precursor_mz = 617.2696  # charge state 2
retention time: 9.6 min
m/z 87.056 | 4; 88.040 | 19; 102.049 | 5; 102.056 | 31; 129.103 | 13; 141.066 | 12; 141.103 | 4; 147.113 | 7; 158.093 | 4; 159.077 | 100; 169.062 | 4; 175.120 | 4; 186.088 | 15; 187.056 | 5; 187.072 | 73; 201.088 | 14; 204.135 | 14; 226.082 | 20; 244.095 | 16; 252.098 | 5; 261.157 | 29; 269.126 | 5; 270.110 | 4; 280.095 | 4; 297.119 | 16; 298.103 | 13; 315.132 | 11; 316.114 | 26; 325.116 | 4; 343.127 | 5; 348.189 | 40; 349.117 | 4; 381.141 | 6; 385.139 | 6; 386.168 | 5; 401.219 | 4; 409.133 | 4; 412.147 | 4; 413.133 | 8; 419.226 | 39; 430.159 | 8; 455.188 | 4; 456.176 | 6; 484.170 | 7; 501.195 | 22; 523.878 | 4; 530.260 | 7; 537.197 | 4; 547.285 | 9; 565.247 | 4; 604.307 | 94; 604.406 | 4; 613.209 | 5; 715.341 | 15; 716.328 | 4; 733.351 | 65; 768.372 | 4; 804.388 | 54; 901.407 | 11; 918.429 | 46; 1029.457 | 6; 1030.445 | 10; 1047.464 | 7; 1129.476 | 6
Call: DAENAEGQASGGK
Reliability: 99%
Modifications: none
Calculated monoisotopic mass: 1232.5269 Da
Precursor error: -1.8 ppm
Explained intensity: 89%
Cleavages seen: 11 of 12
From protein: NEDD8-conjugating enzyme UBC12 (FUG_LOCUS35184, A0A4U9EPQ0)
Residues: 954-966
Precursor neutral mass: 1232.525 Da
Peaks accounted for: {"a2": 159.077, "y7": 604.307, "b2": 187.072, "y8": 733.351, "y9": 804.388, "y10": 918.429, "y4": 348.189, "y5": 419.226, "E immonium": 102.056, "y3": 261.157, "b3": 316.114, "b5": 501.195, "internal EN-H2O": 226.082, "a1": 88.040, "internal EN": 244.095, "internal AEN-H2O": 297.119, "y8-H2O": 715.341, "internal NA": 186.088, "internal AE": 201.088, "y2": 204.135, "y1-H2O": 129.103, "b3-H2O": 298.103, "y10-NH3": 901.407, "internal AEN": 315.132, "y11-NH3": 1030.445, "y6": 547.285, "b4": 430.159, "b4-NH3": 413.133, "y6-NH3": 530.260, "y1": 147.113, "y11": 1047.464, "b5-NH3": 484.170, "y11-H2O": 1029.457, "b6-NH3": 613.209, "internal AENA": 386.168, "b4-H2O": 412.147, "y8-NH3": 716.328, "b2-H2O": 169.062, "y5-H2O": 401.219, "N immonium": 87.056, "internal NA-CO": 158.093}

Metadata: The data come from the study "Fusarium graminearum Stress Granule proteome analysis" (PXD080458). Taxonomy: Fusarium graminearum. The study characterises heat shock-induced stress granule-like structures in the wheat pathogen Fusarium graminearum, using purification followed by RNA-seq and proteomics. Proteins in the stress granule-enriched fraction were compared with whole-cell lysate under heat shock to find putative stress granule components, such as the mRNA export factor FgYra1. Conditions of this sample: extract: stress granule-enriched fraction. The sample was digested using trypsin. Instrument: Q Exactive.